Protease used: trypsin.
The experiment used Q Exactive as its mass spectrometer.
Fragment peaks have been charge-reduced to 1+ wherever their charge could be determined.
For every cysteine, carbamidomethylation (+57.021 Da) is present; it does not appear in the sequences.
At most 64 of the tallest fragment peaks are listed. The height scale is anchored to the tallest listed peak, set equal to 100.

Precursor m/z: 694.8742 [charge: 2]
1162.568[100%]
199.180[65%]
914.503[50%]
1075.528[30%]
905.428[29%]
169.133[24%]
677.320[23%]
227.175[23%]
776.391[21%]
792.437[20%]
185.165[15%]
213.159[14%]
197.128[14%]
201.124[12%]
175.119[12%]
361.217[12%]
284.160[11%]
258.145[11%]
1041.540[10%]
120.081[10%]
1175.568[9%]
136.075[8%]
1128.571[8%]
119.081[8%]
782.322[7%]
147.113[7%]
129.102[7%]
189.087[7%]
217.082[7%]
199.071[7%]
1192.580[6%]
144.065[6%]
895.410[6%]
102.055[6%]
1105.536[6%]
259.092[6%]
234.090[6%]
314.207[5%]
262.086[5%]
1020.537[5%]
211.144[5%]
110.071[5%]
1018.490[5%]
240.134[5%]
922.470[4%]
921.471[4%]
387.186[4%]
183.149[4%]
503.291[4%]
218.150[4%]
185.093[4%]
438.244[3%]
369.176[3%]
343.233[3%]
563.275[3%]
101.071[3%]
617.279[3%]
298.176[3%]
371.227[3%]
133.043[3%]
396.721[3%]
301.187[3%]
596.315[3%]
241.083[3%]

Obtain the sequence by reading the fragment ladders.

From precursor m/z 694.8742 and charge 2+, the neutral mass comes to 1387.734 Da.

y ladder, starting at 19.018 for water plus a proton, read from the C-terminus:
y1 175.119: +156.101 = R
y ion 361.217: +186.098 = tentatively W, or S + V, order unknown
y ion 563.275: +202.058 = tentatively A + M, or D + S, order unknown
y ion 677.320: +114.045 = N
y ion 776.391: +99.071 = V
y ion 905.428: +129.037 = E
y ion 1075.528: +170.100 = tentatively A + V, or G + L/I, order unknown
y ion 1162.568: +87.040 = S
Last y ion to MH+: 226.17 = maybe L/I + L/I

b series, N-terminal residue first, counted from a proton (1.007):
b2 227.175: +226.168 = maybe L/I + L/I
b3 314.207: +87.032 = S
b4 371.227: +57.020 = G

b 371.227 plus y 905.428 differs from the neutral mass plus two protons by 113.09 = L/I

Partial sequence: [226.168 Da]SGLEVN[202.058 Da][186.098 Da]R. Each L may be isoleucine.

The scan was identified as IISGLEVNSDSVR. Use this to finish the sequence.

226.168 Da is II, whose residues add up to 226.168.
202.058 Da is SD, whose residues add up to 202.059.
186.098 Da is SV, whose residues add up to 186.100.
Its calculated mass is 1387.731 Da, and the precursor gives 1387.734.

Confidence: near certain, 99%
Fragment assignments: 102.055 = imm E, 175.119 = y1+, 199.180 = a2+, 201.124 = int. IS, 227.175 = b2+, 240.134 = int. ISG-H2O, 258.145 = int. ISG, 314.207 = b3+, 343.233 = a4+, 361.217 = y3+, 371.227 = b4+, 387.186 = int. SGLE, 563.275 = y5+, 677.320 = y6+, 776.391 = y7+, 905.428 = y8+, 1075.528 = y10+, 1162.568 = y11+